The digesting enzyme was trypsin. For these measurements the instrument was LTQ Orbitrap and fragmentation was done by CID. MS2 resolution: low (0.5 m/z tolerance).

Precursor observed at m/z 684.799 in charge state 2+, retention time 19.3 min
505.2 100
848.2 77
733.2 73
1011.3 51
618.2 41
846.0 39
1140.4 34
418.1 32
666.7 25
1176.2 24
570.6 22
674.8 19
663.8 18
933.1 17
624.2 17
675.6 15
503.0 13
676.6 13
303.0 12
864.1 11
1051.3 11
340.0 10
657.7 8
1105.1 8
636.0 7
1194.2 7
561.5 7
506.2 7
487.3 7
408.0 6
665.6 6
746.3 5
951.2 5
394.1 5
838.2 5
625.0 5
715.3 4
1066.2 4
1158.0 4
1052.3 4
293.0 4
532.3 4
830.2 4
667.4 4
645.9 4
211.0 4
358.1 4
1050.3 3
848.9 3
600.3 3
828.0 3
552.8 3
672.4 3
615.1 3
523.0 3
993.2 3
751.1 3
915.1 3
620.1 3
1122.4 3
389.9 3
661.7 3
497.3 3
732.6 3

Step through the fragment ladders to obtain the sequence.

At charge 2+, a precursor m/z of 684.799 gives a neutral mass of 1367.583 Da.

y ladder, starting at 19.018 for water plus a proton, read from the C-terminus:
y(n) 303.0: +284.0 = perhaps F + H, or H + M(+15.99), or K/Q + R (order unknown)
y(n) 418.1: +115.1 = D
y(n) 505.2: +87.1 = S
y(n) 618.2: +113.0 = L/I
y(n) 733.2: +115.0 = D
y(n) 848.2: +115.0 = D
y(n) 1011.3: +163.1 = Y
y(n) 1140.4: +129.1 = E
Step from the final y ion to the whole peptide (MH+): 228.2 = perhaps D + L/I, or E + V, or M + P, or N + N (order unknown)

In the b series, reading runs from the N-terminus and begins at a proton (1.007):
b(n) 358.1: +357.1 = a gap that this step does not resolve
b(n) 636.0: +277.9 = perhaps D + Y, or F + M, or M + M(+15.99) (order unknown)
b(n) 751.1: +115.1 = D
b(n) 864.1: +113.0 = L/I
b(n) 951.2: +87.1 = S
b(n) 1066.2: +115.0 = D
b(n) 1194.2: +128.0 = perhaps K/Q, or A + G (order unknown)
Remaining mass between the last b ion and MH+ - H2O: 156.4 = R

These singly charged ions give only part of the sequence: [228.2]EYDDLSD[128.0]R. L stands for leucine or isoleucine, which have the same mass.

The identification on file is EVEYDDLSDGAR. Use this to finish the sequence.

Gap 228.2 -> EV (228.111)
Gap 128.0 -> GA (128.059)
The whole peptide comes to 1367.584 Da, against 1367.583 measured.

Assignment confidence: 99%
Peak identities:
211.0 b2-H2O+
303.0 y3+
340.0 b3-H2O+
358.1 b3+
418.1 y4+
503.0 b4-H2O+
505.2 y5+
570.6 y10++
618.2 y6+
620.1 y11++
636.0 b5+
715.3 y7-H2O+
733.2 y7+
751.1 b6+
830.2 y8-H2O+
848.2 y8+
864.1 b7+
951.2 b8+
993.2 y9-H2O+
1011.3 y9+
1066.2 b9+
1122.4 y10-H2O+
1140.4 y10+
1194.2 b11+